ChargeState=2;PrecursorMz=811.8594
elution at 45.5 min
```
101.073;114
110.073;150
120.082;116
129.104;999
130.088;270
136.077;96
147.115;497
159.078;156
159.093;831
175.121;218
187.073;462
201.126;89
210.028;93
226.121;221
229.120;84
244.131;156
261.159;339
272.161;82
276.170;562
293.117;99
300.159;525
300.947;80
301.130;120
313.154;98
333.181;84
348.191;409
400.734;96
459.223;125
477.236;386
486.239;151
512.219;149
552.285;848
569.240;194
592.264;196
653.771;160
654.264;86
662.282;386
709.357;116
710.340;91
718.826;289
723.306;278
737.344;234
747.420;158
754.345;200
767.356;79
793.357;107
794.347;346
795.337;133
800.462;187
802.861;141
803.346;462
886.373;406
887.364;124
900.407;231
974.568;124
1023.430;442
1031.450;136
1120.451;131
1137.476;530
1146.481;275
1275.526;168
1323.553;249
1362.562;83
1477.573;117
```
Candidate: DALWNHYMDESNK - 0.99
Modified residues: none
Error: +13.0 ppm
Share of listed intensity explained: 70%
Cleavages seen: 12 of 12
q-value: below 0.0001
Protein match: Uncharacterized protein (KII88_02895, A0AB35FYG9)
Protein positions: 28-40
Organism: Leuconostoc gelidum
Peak identities:
```
101.073;114 = n/a
110.073;150 = Imm-H
120.082;116 = n/a
129.104;999 = y1-H2O+
130.088;270 = y1-NH3+
136.077;96 = Imm-Y
147.115;497 = y1+
159.078;156 = a2+
159.093;831 = Imm-W
175.121;218 = n/a
187.073;462 = b2+
201.126;89 = n/a
210.028;93 = n/a
226.121;221 = n/a
229.120;84 = n/a
244.131;156 = y2-NH3+
261.159;339 = y2+
272.161;82 = a3+
276.170;562 = n/a
293.117;99 = n/a
300.159;525 = b3+
300.947;80 = n/a
301.130;120 = int WN
313.154;98 = n/a
333.181;84 = n/a
348.191;409 = y3+
400.734;96 = n/a
459.223;125 = y4-H2O+
477.236;386 = y4+
486.239;151 = b4+
512.219;149 = y8++
552.285;848 = n/a
569.240;194 = y9++
592.264;196 = y5+
653.771;160 = y10-NH3++
654.264;86 = n/a
662.282;386 = y10++
709.357;116 = n/a
710.340;91 = n/a
718.826;289 = y11++
723.306;278 = y6+
737.344;234 = b6+
747.420;158 = n/a
754.345;200 = y12++
767.356;79 = n/a
793.357;107 = n/a
794.347;346 = n/a
795.337;133 = n/a
800.462;187 = n/a
802.861;141 = n/a
803.346;462 = prec-NH3++
886.373;406 = y7+
887.364;124 = n/a
900.407;231 = b7+
974.568;124 = n/a
1023.430;442 = y8+
1031.450;136 = b8+
1120.451;131 = y9-NH3+
1137.476;530 = y9+
1146.481;275 = b9+
1275.526;168 = b10+
1323.553;249 = y10+
1362.562;83 = b11+
1477.573;117 = n/a
```

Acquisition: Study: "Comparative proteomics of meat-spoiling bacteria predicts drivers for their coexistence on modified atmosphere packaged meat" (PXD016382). Recorded for this sample: material: bacterial cells; medium: meat simulation medium; time: exponential growth phase. Digestion enzyme: trypsin. Instrument: Q Exactive HF-X; fragmentation: HCD.